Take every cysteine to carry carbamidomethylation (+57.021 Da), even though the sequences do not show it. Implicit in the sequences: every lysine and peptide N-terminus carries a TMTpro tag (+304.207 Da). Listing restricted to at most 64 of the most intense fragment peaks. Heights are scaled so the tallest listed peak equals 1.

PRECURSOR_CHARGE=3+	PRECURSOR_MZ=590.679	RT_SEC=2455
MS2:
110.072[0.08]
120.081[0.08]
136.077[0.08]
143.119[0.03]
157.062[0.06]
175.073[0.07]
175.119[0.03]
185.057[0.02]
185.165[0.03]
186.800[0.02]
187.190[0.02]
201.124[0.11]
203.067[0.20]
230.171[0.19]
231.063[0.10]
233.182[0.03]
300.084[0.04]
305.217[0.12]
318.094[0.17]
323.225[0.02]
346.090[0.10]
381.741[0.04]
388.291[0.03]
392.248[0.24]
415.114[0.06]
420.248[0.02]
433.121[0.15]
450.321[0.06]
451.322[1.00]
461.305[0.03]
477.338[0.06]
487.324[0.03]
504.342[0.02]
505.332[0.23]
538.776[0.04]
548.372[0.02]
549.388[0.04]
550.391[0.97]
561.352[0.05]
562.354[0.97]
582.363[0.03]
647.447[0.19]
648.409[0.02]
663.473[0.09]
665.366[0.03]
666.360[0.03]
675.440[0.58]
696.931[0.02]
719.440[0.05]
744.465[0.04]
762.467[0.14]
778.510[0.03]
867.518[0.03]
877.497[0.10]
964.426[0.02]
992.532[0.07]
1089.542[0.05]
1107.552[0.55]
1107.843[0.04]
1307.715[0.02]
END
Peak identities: y1 at 451.322; y2 at 550.391; y3 at 663.473; y4 at 778.510; b1 at 392.248; b2 at 505.332; b3 at 562.354; b4 at 675.440; b5 at 762.467; b6 at 877.497; b7 at 992.532; b8 at 1107.552; b2-H2O at 487.324; b5-H2O at 744.465; b8-H2O at 1089.542; a2 at 477.338; a4 at 647.447; internal SD-CO at 175.073; internal SD-H2O at 185.057; internal LS at 201.124; internal SD at 203.067; internal DD at 231.063; internal SDD-H2O at 300.084; internal SDD at 318.094; internal DDD at 346.090; internal SDDD at 433.121; intact tag at 305.217
Call: SLGLSDDDIVK
Assignment confidence: 0.99
Monoisotopic mass: 1769.0068 Da
Matched intensity: 82%
Source protein: Leucine--tRNA ligase, cytoplasmic (Lars1, Q8BMJ2)
Taxon: Mus musculus

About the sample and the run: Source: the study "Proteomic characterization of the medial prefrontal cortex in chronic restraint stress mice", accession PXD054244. Derived from Mus musculus. Recorded for this sample: material: medial prefrontal cortex. Protease used: trypsin. Tandem mass spectra were obtained on Orbitrap Fusion Lumos.